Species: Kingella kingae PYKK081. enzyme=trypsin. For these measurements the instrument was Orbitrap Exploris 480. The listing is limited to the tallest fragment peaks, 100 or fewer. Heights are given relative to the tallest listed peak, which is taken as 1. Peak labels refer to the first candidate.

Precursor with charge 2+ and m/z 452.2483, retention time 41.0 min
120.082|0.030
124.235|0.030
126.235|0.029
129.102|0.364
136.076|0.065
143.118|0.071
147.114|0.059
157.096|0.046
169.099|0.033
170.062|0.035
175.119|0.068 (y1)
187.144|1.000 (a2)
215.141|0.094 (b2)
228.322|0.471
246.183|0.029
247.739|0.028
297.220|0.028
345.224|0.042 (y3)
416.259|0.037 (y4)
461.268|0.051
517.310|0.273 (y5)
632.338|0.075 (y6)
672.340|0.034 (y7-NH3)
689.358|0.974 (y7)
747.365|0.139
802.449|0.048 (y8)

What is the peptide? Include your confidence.
#1 TLGDTAGLR (almost certain, 99%)

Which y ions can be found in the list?
y1, y3, y4, y5, y6, y7 and y8.

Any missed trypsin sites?
No.